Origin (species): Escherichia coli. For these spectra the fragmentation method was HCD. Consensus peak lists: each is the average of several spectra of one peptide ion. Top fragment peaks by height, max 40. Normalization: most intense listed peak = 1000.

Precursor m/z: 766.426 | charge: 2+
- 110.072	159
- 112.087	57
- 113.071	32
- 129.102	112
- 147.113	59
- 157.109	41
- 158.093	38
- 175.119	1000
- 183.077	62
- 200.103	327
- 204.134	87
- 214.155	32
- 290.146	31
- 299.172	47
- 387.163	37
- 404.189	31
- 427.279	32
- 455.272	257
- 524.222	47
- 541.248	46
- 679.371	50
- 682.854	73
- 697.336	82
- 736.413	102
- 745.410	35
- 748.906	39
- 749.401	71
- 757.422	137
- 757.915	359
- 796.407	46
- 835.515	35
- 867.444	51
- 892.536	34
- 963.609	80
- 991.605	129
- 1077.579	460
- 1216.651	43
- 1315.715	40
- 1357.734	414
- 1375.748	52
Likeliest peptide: AQVRPLAVGVHNDR
Assignment confidence: 0.99
Mods: none
Monoisotopic mass: 1530.8379 Da
Species: Escherichia coli
Assignments: {"y1": 175.119, "y2": 290.146, "y3": 404.189, "y4": 541.248, "y6": 697.336, "y7": 796.407, "y8": 867.444, "y10": 1077.579, "b2": 200.103, "b3": 299.172, "b4": 455.272, "b8": 835.515, "b9": 892.536, "b10": 991.605, "b13": 1357.734, "b13²⁺": 679.371, "y1-H2O": 157.109, "y1-NH3": 158.093, "y3-NH3": 387.163, "y4-NH3": 524.222, "y11-NH3": 1216.651, "y12-NH3": 1315.715, "b2-NH3": 183.077, "a4": 427.279, "a10": 963.609, "precursor-H2O²⁺": 757.422, "precursor-NH3²⁺": 757.915, "Imm-H": 110.072, "Imm-R-NH3": 112.087}